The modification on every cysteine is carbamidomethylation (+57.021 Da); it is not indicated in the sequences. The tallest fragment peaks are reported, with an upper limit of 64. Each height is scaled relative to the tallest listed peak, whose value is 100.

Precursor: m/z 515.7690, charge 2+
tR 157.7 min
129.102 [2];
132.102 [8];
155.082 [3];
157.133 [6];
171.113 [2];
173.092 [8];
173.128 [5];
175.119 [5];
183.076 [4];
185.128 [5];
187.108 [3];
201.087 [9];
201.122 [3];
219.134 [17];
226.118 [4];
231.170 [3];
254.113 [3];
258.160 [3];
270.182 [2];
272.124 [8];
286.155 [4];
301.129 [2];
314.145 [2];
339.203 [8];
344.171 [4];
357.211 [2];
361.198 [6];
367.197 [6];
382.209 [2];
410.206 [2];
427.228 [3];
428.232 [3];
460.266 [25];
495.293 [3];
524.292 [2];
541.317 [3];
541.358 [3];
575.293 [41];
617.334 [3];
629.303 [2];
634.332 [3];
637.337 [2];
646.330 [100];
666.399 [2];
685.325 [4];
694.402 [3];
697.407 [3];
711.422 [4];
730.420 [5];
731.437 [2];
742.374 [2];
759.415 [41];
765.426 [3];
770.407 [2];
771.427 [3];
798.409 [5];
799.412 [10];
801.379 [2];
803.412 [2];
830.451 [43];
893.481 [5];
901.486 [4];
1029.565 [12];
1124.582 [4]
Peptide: EAALADVWR
Certainty: 99%
Modified residues: none
Precursor mass error: -0.9 ppm
Matched intensity: 66%
Backbone bonds with an ion: 8 of 8
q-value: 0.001
Peak identities: 157.133 is int AL-28; 173.092 is a2; 175.119 is y1; 183.076 is b2-18; 185.128 is int AL; 201.087 is b2; 254.113 is b3-18; 258.160 is int VW-28; 272.124 is b3; 286.155 is int VW; 344.171 is y2-17; 361.198 is y2; 367.197 is b4-18; 460.266 is y3; 575.293 is y4; 629.303 is y5-17; 646.330 is y5; 759.415 is y6; 830.451 is y7; 901.486 is y8

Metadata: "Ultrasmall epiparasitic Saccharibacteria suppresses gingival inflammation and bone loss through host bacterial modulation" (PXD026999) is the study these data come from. The sample was obtained from Schaalia odontolytica. Sample conditions: material: cell wall; medium: brain heart infusion (BHI) broth; time: 24 h growth; extract: mutanolysin-released cell wall proteins. Proteins were cut into peptides with trypsin. Which instrument? Orbitrap Fusion.